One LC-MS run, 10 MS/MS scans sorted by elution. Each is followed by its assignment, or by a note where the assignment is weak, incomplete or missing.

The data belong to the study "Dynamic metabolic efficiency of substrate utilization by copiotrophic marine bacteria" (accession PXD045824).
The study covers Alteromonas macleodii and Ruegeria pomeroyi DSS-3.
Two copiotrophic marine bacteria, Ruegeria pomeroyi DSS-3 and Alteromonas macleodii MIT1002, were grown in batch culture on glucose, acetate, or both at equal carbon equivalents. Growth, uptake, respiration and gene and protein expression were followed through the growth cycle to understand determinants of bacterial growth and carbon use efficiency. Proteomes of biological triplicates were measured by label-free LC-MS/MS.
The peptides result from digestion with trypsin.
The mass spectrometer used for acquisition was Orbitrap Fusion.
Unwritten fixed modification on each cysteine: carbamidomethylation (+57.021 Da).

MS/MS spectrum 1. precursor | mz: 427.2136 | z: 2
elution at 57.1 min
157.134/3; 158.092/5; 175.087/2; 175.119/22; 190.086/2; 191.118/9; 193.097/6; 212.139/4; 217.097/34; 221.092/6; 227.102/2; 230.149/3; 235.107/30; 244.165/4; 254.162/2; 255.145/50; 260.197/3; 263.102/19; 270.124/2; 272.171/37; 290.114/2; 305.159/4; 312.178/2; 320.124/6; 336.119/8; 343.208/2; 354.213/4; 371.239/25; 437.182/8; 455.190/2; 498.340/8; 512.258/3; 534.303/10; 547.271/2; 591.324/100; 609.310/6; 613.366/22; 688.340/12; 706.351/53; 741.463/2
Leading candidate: FDGYVPR
Probability correct: 99%
Peaks accounted for: 158.092 is y1-17; 175.119 is y1; 193.097 is internal-GY-28; 221.092 is internal-GY; 235.107 is a2; 254.162 is y2-18; 255.145 is y2-17; 263.102 is b2; 272.171 is y2; 320.124 is b3; 336.119 is internal-DGY; 354.213 is y3-17; 371.239 is y3; 534.303 is y4; 591.324 is y5; 688.340 is y6-18; 706.351 is y6

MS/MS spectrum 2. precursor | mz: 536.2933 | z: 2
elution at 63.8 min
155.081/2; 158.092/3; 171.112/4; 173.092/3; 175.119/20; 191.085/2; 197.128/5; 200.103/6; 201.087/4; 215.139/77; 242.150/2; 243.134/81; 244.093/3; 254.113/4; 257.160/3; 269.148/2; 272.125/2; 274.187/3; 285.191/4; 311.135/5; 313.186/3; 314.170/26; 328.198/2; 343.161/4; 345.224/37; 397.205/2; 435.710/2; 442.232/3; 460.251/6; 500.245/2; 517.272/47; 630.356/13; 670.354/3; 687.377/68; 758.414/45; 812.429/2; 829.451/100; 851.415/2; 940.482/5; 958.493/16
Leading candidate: LEAAGLGDAVR
Probability correct: 99%
Peaks accounted for: 158.092 is y1-17; 171.112 is internal-GL; 173.092 is internal-EA-28; 175.119 is y1; 200.103 is internal-AAG; 201.087 is internal-EA; 215.139 is a2; 242.150 is internal-AGL; 243.134 is b2; 244.093 is internal-GDA; 254.113 is internal-EAA-18; 257.160 is y2-17; 272.125 is internal-EAA; 274.187 is y2; 313.186 is internal-AAGL; 314.170 is b3; 328.198 is y3-17; 343.161 is internal-GLGD; 345.224 is y3; 442.232 is b5; 460.251 is y4; 500.245 is y5-17; 517.272 is y5; 630.356 is y6; 670.354 is y7-17; 687.377 is y7; 758.414 is y8; 812.429 is y9-17; 829.451 is y9; 940.482 is y10-18; 958.493 is y10

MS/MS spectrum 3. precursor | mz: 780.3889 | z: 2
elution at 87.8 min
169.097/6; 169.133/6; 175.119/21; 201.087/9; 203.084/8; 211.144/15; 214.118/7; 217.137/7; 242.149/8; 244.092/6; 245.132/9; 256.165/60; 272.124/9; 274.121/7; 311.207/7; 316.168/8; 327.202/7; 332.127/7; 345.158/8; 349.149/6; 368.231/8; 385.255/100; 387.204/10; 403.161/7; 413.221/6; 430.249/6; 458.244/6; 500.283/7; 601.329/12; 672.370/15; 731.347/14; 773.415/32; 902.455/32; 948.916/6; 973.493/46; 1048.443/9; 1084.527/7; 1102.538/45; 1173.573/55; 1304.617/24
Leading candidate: AALMAEAETATDPIR
Probability correct: 99%
Peaks accounted for: 175.119 is y1; 201.087 is internal-AE; 203.084 is internal-MA; 211.144 is internal-PI; 217.137 is internal-LM-28; 245.132 is internal-LM; 256.165 is b3; 272.124 is internal-AEA; 316.168 is internal-ALM; 332.127 is internal-MAE; 368.231 is y3-17; 385.255 is y3; 387.204 is b4; 403.161 is internal-MAEA; 430.249 is a5; 458.244 is b5; 500.283 is y4; 601.329 is y5; 672.370 is y6; 773.415 is y7; 902.455 is y8; 973.493 is y9; 1084.527 is y10-18; 1102.538 is y10; 1173.573 is y11; 1304.617 is y12

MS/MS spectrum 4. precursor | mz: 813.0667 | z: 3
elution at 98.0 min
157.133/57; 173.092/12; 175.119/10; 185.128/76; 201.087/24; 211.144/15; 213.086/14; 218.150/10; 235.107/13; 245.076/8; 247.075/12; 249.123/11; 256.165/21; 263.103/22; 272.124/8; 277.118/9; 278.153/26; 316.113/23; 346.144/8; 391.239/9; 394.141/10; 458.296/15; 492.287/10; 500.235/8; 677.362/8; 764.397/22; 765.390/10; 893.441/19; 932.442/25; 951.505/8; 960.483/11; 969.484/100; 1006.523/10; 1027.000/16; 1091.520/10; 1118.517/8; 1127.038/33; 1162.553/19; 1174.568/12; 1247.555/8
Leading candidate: LAAEDPSFRVETDIESGQTIMK
Probability correct: 50%
Runners-up: LAAEDPSFRVETDLESGQTIMK [50%]
Peaks accounted for, assuming the first: 157.133 is a2; 173.092 is internal-AE-28; 185.128 is b2; 201.087 is internal-AE; 213.086 is internal-DP; 235.107 is internal-SF; 245.076 is internal-ED; 256.165 is b3; 272.124 is internal-AAE; 278.153 is y2; 316.113 is internal-AED; 391.239 is y3; 492.287 is y4; 500.235 is b5; 677.362 is y6; 764.397 is y7; 893.441 is y8; 960.483 is y17-18^2; 969.484 is y17^2; 1006.523 is y9; 1027.000 is y18^2; 1091.520 is y19^2; 1118.517 is y20-17^2; 1127.038 is y20^2; 1162.553 is y21^2

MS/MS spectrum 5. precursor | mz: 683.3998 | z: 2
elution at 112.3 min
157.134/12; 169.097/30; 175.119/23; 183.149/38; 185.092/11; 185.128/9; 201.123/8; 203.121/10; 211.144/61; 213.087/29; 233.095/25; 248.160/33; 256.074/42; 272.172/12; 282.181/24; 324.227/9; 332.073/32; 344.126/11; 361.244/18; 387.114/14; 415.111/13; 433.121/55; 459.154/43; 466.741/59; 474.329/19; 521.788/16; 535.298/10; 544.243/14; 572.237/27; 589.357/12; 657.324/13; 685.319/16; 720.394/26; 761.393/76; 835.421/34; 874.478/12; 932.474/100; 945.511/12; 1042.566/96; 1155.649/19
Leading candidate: LPLPALPEAAFAR
Probability correct: 99%
Peaks accounted for: 175.119 is y1; 183.149 is a2; 211.144 is b2; 282.181 is internal-LPA; 324.227 is b3; 521.788 is y10^2; 535.298 is y5; 761.393 is y7; 874.478 is y8; 945.511 is y9; 1042.566 is y10; 1155.649 is y11

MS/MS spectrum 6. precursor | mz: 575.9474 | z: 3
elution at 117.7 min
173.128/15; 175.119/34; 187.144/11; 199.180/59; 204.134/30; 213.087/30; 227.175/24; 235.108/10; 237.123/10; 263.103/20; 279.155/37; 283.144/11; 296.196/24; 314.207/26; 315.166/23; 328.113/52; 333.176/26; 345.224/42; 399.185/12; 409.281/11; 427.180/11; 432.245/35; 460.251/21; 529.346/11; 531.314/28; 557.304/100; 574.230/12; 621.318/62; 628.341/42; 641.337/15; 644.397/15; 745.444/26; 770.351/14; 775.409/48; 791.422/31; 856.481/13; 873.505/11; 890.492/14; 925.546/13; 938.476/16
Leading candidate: AGCDGILTYFAPDVAR
Probability correct: 99%
Peaks accounted for: 175.119 is y1; 279.155 is y5^2; 345.224 is y3; 460.251 is y4; 557.304 is y5; 574.230 is b6; 628.341 is y6; 770.351 is b8-18; 775.409 is y7; 938.476 is y8
Likely interfering peptide: LLSLPDDVQTLVVEGK/3 at m/z 575.99, with 204.134 is y2; 227.175 is b2; 314.207 is b3; 333.176 is y3; 432.245 is y4; 531.314 is y5; 644.397 is y6; 745.444 is y7; 873.505 is y8

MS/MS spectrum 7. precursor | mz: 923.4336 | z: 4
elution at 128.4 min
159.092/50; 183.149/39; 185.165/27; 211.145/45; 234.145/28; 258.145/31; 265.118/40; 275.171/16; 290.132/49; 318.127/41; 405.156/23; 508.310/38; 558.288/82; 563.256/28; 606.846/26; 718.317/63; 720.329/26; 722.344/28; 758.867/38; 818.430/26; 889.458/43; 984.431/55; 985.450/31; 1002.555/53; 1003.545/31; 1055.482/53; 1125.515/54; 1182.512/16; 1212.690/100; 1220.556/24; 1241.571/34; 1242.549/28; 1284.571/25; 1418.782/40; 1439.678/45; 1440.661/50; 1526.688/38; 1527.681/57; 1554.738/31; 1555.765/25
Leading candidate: EYTPPTLVLFSQVTSSPCGGASGATGPFYCPADQK
Probability correct: 60%
Runners-up: none of these [40%]
Peaks accounted for: 258.145 is y2-17; 265.118 is a2; 275.171 is y2; 508.310 is internal-PPTLV; 558.288 is y5; 563.256 is y9^2; 718.317 is y6; 1125.515 is y9; 1182.512 is y10

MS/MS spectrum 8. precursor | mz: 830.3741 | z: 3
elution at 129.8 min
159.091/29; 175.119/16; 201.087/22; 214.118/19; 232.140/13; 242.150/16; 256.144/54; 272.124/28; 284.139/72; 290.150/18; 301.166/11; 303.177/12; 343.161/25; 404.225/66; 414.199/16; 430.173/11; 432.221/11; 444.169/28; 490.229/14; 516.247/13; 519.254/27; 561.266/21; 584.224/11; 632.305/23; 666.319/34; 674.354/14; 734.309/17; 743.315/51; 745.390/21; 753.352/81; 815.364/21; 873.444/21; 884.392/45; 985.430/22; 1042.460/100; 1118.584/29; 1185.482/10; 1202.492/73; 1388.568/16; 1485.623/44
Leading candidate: AAAEAFALAGMPWCGTMSFDTAGR
Probability correct: 99%
Peaks accounted for: 159.091 is imm W; 175.119 is y1; 201.087 is internal-AE; 214.118 is b3; 232.140 is y2; 242.150 is internal-LAG; 256.144 is internal-PW-28; 272.124 is internal-AAE; 284.139 is internal-PW; 290.150 is internal-AFA; 303.177 is y3; 343.161 is b4; 404.225 is y4; 414.199 is b5; 444.169 is internal-PWC; 519.254 is y5; 561.266 is b6; 632.305 is b7; 666.319 is y6; 734.309 is y13-18^2; 743.315 is y13^2; 745.390 is b8; 753.352 is y7; 873.444 is b10; 884.392 is y8; 1042.460 is y10; 1202.492 is y11; 1388.568 is y12; 1485.623 is y13

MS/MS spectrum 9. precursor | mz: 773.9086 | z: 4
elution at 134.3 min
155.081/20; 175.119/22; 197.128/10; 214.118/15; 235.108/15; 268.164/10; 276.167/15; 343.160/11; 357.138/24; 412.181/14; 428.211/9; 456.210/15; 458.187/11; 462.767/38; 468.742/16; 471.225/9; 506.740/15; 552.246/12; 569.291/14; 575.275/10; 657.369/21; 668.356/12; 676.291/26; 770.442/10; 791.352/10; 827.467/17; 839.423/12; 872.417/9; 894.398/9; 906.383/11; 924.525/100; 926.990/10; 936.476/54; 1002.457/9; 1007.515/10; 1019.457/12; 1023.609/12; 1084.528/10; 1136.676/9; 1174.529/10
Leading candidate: DPSSAAFPVCAALITPGSDVLVPGIGLNPTR
Probability correct: 90%
Peaks accounted for: 155.081 is internal-PG; 175.119 is y1; 197.128 is internal-PV; 268.164 is internal-PGI; 276.167 is y2; 343.160 is internal-PSSA; 357.138 is internal-PGSD; 456.210 is internal-PGSDV; 458.187 is b5; 462.767 is y9^2; 569.291 is internal-PGSDVL; 657.369 is y6; 676.291 is b7; 770.442 is y7; 827.467 is y8; 872.417 is b9; 924.525 is y9; 1023.609 is y10; 1136.676 is y11; 1174.529 is b12
Likely interfering peptide: ATLEMALMGDGVPANEVYDVLDTDEGVDR/4 at m/z 774.61, with 575.275 is y5; 791.352 is y7; 906.383 is y8; 1019.457 is y9

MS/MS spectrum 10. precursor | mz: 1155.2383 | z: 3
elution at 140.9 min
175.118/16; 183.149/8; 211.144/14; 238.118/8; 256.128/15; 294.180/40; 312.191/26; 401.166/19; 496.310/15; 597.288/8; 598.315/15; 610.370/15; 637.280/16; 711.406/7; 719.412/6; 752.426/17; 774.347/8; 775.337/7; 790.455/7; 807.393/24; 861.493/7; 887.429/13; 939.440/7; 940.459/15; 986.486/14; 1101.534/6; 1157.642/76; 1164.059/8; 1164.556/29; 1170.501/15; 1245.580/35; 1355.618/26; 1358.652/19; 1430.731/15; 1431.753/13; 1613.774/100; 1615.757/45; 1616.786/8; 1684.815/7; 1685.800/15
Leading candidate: SPDTPVDQVM[Oxidation]TPAPLTLAPSAIGSDVLHAMMER
Probability correct: 90%
Peaks accounted for: 175.118 is y1; 183.149 is internal-PL-28; 211.144 is internal-PL; 238.118 is internal-APS-18; 256.128 is internal-APS; 294.180 is internal-PLT-18; 312.191 is internal-PLT; 401.166 is b4; 496.310 is internal-PLTLA; 597.288 is b6; 637.280 is y5; 774.347 is y6; 807.393 is y15^2; 887.429 is y7; 939.440 is b9; 986.486 is y8; 1101.534 is y9; 1170.501 is b11-17; 1245.580 is y11; 1355.618 is b13; 1358.652 is y12; 1613.774 is y15; 1684.815 is y16